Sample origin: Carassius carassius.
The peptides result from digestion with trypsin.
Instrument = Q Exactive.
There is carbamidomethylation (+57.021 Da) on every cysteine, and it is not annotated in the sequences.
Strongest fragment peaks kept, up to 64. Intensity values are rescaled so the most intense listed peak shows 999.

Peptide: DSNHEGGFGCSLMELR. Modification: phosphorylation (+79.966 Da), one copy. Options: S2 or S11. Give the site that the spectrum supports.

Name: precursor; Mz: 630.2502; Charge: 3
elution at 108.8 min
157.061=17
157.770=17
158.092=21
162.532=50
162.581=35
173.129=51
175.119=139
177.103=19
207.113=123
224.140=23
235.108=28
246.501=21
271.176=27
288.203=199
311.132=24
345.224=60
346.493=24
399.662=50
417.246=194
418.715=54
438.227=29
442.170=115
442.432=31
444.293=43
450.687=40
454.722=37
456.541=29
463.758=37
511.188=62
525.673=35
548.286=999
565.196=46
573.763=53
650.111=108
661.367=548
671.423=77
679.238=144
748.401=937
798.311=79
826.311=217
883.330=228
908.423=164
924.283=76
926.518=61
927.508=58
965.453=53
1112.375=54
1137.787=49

The modification lies on S2, hence DS[Phospho]NHEGGFGCSLMELR. y6 at 748.401, y7 at 908.423 and b8 at 924.283 can be explained by S2 but not by S11.

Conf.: almost certain
Matched peaks:
  175.12 y1
  288.20 y2
  417.25 y3
  548.29 y4
  661.37 y5
  748.40 y6
  908.42 y7
  454.72 y7 2+
  965.45 y8
  924.28 b8
  158.09 y1-NH3
  271.18 y2-NH3
  565.20 b5-H3PO4
  679.24 b7-H3PO4
  826.31 b8-H3PO4
  883.33 b9-H3PO4
  442.17 b9-H3PO4 2+